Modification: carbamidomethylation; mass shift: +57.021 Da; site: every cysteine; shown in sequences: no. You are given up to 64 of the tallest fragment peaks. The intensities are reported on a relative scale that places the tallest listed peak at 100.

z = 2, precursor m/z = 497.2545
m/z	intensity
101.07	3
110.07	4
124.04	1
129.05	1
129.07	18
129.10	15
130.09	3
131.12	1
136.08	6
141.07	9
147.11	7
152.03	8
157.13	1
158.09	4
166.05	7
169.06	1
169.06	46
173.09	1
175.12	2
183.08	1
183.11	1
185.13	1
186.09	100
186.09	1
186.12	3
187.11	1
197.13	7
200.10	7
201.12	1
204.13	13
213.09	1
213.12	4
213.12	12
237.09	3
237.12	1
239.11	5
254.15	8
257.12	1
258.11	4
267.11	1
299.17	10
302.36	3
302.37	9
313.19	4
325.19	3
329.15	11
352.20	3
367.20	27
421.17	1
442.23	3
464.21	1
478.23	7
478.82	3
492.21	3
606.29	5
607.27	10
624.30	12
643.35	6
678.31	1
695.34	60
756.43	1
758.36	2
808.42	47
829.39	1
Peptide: GQIAQEYGK
Chance of being right: 99%
Chemical formula: C43H68N12O15
Theoretical neutral mass: 992.4927 Da
Error: +1.7 ppm
Explained intensity: 76%
Cleavages seen: 6 of 8
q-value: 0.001
Neutral mass: 992.494 Da
Ion assignments:
101.07 → imm Q
129.10 → y(1)-H2O+
130.09 → y(1)-NH3+
136.08 → imm Y
147.11 → y(1)+
157.13 → int IA-CO
158.09 → a(2)+
169.06 → b(2)-NH3+
185.13 → int IA
186.09 → b(2)+
186.12 → y(2)-H2O+
187.11 → y(2)-NH3+
200.10 → int AQ
204.13 → y(2)+
258.11 → int QE
299.17 → b(3)+
313.19 → int QIA
329.15 → int AQE
352.20 → b(4)-H2O+
367.20 → y(3)+
421.17 → int QEY
442.23 → int IAQE
478.23 → y(4)-H2O+
492.21 → int AQEY
606.29 → y(5)-H2O+
607.27 → y(5)-NH3+
624.30 → y(5)+
678.31 → y(6)-NH3+
695.34 → y(6)+
808.42 → y(7)+

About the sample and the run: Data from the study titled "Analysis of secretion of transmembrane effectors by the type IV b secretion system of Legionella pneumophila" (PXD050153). Organism: Legionella pneumophila. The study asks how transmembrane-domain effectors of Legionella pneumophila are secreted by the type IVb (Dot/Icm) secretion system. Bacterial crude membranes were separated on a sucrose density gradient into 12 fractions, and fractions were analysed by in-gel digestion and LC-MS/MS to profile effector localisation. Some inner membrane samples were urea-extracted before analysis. The sample was digested using trypsin. The peptide ions were fragmented by HCD; the mass spectrometer was Q Exactive.